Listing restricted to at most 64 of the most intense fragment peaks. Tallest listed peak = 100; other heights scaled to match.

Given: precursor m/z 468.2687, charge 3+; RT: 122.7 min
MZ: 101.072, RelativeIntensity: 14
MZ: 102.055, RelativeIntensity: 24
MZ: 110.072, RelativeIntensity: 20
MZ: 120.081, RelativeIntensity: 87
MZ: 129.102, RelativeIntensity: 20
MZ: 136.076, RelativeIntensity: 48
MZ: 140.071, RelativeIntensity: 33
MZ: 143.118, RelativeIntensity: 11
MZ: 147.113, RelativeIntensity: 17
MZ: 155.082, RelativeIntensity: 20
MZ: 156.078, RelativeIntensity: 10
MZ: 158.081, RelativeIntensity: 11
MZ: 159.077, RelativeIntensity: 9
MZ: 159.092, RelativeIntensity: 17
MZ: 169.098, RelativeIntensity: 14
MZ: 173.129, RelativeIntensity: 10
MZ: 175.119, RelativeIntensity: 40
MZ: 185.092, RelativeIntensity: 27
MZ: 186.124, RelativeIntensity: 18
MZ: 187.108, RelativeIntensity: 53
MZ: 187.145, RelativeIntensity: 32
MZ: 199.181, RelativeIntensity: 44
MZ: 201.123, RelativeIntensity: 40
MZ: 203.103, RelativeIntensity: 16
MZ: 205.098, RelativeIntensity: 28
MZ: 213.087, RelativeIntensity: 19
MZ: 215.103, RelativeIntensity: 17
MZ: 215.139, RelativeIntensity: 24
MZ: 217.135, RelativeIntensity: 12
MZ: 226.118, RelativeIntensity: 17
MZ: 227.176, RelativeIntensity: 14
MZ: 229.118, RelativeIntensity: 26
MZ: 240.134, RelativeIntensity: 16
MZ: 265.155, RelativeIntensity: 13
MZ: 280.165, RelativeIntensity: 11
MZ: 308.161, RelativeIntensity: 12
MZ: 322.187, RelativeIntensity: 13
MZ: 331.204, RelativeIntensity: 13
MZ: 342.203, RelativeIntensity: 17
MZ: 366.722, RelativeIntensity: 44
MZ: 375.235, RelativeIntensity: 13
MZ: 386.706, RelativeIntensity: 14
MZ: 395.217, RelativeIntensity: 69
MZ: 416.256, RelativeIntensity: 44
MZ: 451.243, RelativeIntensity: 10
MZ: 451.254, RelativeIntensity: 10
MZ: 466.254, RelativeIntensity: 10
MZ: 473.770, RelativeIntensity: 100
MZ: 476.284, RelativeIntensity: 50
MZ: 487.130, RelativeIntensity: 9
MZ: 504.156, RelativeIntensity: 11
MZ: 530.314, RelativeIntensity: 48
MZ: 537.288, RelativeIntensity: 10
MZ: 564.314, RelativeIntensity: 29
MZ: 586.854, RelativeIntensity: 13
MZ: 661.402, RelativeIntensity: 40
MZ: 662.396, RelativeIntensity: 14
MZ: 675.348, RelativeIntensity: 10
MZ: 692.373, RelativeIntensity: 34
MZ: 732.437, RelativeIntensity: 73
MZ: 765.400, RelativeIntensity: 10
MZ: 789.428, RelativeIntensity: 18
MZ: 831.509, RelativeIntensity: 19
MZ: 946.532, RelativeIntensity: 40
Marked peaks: 175.119 [y1]; 375.235 [y3]; 476.284 [y4]; 661.402 [y5]; 331.204 [y5^2]; 732.437 [y6]; 366.722 [y6^2]; 831.509 [y7]; 416.256 [y7^2]; 946.532 [y8]; 473.770 [y8^2]; 530.314 [y9^2]; 586.854 [y10^2]; 213.087 [b2-H2O]; 102.055 [a1]; 203.103 [a2]; 342.203 [LID internal]
Peptide matches:
1. ETLIDVAK[Carbamidomethyl]TSLR (90%)
Elemental formula: C60H107N17O21; Calculated mass: 1401.7827 Da; Precursor error: +1.1 ppm; Bonds covered: 9 of 11

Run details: Experimental condition: organism: Gallus gallus; fraction: high-pH fraction 7. The protease used was trypsin. Spectra were recorded on Q Exactive using HCD fragmentation.